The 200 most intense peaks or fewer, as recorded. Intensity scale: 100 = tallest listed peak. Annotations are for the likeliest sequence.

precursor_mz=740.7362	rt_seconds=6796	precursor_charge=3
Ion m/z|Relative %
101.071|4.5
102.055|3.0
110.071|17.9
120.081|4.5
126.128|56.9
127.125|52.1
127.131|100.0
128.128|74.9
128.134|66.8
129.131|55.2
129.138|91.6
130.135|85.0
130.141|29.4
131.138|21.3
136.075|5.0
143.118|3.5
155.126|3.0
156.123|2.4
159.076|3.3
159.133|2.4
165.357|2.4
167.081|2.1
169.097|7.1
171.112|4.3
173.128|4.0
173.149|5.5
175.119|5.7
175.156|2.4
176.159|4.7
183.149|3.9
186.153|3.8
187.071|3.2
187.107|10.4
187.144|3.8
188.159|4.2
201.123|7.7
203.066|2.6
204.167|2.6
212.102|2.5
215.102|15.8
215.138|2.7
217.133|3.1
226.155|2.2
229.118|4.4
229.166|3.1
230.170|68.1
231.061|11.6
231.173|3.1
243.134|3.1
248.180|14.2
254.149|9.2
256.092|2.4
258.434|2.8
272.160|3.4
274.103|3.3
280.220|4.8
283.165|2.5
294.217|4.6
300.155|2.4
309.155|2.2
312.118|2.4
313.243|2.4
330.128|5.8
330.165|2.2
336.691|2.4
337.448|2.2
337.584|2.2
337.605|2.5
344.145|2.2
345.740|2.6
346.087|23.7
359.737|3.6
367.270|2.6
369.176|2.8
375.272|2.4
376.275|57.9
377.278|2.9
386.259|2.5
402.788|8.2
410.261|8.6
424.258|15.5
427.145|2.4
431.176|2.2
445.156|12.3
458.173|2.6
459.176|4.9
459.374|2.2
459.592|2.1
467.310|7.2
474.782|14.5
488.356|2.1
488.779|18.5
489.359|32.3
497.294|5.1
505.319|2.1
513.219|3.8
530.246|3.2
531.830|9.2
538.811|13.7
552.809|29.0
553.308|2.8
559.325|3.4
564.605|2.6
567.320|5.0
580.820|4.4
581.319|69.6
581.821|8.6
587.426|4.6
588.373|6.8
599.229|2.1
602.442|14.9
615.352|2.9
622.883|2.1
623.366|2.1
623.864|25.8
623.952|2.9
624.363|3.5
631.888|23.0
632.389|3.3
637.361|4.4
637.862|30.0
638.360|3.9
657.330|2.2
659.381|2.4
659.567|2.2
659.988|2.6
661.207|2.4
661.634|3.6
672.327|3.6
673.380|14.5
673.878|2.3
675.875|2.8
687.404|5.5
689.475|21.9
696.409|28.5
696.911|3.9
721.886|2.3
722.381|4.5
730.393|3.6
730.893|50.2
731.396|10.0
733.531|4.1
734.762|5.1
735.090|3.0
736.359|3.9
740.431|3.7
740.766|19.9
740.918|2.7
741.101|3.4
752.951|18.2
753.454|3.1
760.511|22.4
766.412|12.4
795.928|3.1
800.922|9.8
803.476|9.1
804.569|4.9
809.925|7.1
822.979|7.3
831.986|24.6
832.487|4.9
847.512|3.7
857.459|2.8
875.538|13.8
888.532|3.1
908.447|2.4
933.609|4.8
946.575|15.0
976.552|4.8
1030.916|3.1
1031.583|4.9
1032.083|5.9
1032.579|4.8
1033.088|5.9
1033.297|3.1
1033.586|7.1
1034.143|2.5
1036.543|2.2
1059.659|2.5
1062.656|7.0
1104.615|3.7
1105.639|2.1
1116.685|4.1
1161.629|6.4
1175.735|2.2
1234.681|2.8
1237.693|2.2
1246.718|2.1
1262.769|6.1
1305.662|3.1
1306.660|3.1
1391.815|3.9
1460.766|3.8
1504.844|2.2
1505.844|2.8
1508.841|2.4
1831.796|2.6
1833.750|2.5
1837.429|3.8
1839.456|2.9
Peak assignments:
y1 376.275
y2 733.531
y2^2 367.270
y3 804.569
y3^2 402.788
y4 933.609
y4^2 467.310
y5 1062.656
y5^2 531.830
y6 1175.735
y6^2 588.373
y7 1262.769
y7^2 631.888
y8 1391.815
y8^2 696.409
y9^2 752.951
y10^2 803.476
y11^2 831.986
y12^2 888.532
b2 215.102
b3 330.128
b4 445.156
y7-H2O^2 622.883
y8-H2O^2 687.404
y11-H2O^2 822.979
b3-H2O 312.118
b4-H2O 427.145
a2 187.107
internal-LGT-H2O 254.149
internal-LGT 272.160
internal-IES 330.165
internal-DDL 344.145
internal-DDD 346.087
imm E 102.055
whole tag 230.170
reporter ion 126.128
reporter ion 127.125
reporter ion 127.131
reporter ion 128.128
reporter ion 128.134
reporter ion 129.131
reporter ion 129.138
reporter ion 130.135
reporter ion 130.141
reporter ion 131.138
whole tag+i 231.173
y1+i 377.278
y7^2+i 632.389
y8^2+i 696.911
y9^2+i 753.454
y11^2+i 832.487
Best candidate: VDDDLGTIESLEEAK(+229.16)K(+229.16)
Estimated probability: 0.99
Theoretical neutral mass: 2219.1939 Da; Cleavages seen: 14 of 15; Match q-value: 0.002; Protein's organism: Mus musculus; Precursor neutral mass: 2219.187 Da

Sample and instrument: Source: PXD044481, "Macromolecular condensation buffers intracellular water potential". Organism of origin: Mus musculus. Conditions of this sample: material: primary lung fibroblasts; tmt channels: control, hypoosmotic, hyperosmotic, low temperature, high temperature (duplicates) mixed in one run. Proteins were proteolysed with trypsin. Instrument: Q Exactive, HCD.